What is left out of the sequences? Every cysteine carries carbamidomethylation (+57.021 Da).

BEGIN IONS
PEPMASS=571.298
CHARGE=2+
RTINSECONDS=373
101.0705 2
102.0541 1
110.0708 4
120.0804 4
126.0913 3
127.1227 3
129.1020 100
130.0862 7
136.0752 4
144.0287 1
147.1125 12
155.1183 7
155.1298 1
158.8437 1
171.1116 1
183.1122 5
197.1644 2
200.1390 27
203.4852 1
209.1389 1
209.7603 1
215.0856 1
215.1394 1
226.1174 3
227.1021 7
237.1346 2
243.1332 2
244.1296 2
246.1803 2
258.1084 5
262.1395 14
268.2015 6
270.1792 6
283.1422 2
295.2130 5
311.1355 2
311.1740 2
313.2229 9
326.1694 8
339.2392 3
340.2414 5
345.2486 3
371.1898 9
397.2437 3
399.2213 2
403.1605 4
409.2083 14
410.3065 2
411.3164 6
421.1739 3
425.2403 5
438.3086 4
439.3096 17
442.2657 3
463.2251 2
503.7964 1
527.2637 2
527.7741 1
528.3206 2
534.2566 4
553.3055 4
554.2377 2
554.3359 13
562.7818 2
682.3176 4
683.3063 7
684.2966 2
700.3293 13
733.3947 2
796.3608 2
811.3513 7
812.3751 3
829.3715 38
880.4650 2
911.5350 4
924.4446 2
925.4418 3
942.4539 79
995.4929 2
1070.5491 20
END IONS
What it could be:
#1 AKIEQYFDK [confident, 99%]
Chemical formula: C53H80N12O16; Theoretical neutral mass: 1140.5815 Da; Explained intensity: 71%; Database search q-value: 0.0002
Assigned peaks: 147.1125 = y1 | 262.1395 = y2 | 409.2083 = y3 | 700.3293 = y5 | 829.3715 = y6 | 942.4539 = y7 | 1070.5491 = y8 | 200.1390 = b2 | 313.2229 = b3 | 442.2657 = b4 | 129.1020 = y1-H2O | 130.0862 = y1-NH3 | 244.1296 = y2-H2O | 682.3176 = y5-H2O | 683.3063 = y5-NH3 | 924.4446 = y7-H2O | 527.2637 = y8-NH3(2+) | 183.1122 = b2-NH3 | 295.2130 = b3-H2O | 425.2403 = b4-NH3 | 562.7818 = parent-NH3(2+) | 215.1394 = internal IE-CO | 243.1332 = internal IE | 258.1084 = internal EQ | 371.1898 = internal IEQ | 403.1605 = internal EQY-H2O | 421.1739 = internal EQY | 534.2566 = internal IEQY | 101.0705 = imm Q | 102.0541 = imm E | 120.0804 = imm F | 136.0752 = imm Y

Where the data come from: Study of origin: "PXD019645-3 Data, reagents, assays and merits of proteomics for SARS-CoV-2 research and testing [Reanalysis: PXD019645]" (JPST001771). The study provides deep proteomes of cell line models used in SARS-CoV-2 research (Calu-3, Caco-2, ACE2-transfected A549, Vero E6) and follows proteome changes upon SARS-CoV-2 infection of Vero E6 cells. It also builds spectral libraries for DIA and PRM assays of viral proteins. Recorded for this sample: material: cells. Enzyme used for proteolysis: trypsin. Spectra were acquired on Orbitrap Fusion Lumos.